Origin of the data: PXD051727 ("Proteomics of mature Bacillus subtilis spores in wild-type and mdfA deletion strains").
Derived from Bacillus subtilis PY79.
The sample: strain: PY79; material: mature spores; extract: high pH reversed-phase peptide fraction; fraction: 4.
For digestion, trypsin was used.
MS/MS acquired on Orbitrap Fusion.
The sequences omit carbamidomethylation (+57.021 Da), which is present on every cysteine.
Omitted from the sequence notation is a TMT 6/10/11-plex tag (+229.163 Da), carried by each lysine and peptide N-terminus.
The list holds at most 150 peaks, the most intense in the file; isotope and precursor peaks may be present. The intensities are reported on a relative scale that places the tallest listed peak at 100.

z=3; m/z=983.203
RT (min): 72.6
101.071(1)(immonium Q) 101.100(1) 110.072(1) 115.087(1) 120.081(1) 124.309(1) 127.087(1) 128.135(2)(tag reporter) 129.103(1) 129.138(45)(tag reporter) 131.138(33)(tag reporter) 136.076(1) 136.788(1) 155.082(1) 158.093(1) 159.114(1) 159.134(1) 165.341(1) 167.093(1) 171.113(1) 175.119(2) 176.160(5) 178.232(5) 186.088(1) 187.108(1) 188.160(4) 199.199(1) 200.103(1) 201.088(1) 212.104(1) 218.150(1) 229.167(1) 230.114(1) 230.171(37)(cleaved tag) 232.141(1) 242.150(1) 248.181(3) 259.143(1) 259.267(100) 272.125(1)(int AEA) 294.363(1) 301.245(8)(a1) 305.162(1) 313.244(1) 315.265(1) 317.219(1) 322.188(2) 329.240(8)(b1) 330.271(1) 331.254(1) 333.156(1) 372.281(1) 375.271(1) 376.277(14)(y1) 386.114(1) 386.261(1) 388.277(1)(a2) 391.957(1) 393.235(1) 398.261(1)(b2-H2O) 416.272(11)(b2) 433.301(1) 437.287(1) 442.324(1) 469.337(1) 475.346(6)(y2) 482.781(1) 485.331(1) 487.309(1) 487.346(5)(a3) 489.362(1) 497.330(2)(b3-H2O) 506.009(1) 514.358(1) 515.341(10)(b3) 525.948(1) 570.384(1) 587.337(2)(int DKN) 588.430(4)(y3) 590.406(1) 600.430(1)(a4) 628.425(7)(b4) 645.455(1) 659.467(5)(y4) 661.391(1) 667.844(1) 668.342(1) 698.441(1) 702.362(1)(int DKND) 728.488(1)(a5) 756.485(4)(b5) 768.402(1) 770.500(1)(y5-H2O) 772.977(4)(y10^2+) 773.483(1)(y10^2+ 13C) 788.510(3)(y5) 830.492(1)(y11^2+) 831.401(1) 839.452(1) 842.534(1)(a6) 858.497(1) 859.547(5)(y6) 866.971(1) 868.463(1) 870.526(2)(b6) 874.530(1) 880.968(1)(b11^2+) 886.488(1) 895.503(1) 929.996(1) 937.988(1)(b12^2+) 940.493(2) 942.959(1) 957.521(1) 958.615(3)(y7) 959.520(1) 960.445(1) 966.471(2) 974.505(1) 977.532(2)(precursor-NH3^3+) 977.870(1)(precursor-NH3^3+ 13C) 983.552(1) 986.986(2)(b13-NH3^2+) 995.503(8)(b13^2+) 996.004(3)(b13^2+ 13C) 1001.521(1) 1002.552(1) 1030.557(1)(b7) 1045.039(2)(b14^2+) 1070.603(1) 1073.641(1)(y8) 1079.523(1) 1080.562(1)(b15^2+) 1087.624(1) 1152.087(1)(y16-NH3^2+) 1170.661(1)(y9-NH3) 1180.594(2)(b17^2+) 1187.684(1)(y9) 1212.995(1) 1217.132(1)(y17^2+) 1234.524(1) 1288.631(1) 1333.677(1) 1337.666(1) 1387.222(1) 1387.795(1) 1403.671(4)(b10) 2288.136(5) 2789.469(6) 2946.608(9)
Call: VSVLQNCEEDKNDVAEALVK (99%)
Modifications: only the fixed ones | Matched intensity: 56% | Backbone bonds with an ion: 18 of 19 | Protein's organism: Bacillus subtilis | Order not shown by the fragments: none